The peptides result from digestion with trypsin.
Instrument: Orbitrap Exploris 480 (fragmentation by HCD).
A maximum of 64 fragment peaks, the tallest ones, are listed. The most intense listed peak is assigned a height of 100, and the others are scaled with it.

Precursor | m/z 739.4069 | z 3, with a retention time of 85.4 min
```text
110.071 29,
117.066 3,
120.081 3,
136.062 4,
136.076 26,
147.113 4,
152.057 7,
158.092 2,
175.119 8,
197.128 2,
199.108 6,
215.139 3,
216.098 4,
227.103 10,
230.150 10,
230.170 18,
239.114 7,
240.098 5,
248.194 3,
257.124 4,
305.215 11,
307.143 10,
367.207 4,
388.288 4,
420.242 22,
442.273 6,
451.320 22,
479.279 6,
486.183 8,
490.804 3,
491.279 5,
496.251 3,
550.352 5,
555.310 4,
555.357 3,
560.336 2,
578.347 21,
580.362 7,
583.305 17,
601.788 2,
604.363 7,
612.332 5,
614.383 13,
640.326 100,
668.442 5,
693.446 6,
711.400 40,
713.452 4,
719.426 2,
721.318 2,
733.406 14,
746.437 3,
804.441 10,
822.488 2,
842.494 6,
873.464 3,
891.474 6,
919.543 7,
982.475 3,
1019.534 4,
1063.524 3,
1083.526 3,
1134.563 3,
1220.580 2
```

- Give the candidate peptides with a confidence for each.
  [TMTpro]-GELEASQQQVEVYK[TMTpro]
Probability: 0.99

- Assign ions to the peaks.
  Y immonium	136.076
y1	451.320
b4	733.406
y2	614.383
tag ion	305.215
b5	804.441
b3	604.363
b6	891.474
y4	842.494
b2	491.279
y3	713.452
b7	1019.534
b6-H2O	873.464

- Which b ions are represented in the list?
  b2, b3, b4, b5, b6 and b7.

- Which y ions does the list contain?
  y1, y2, y3 and y4.

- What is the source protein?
  GRIP and coiled-coil domain-containing protein 2 (GCC2, Q8IWJ2), residues 1251 to 1264.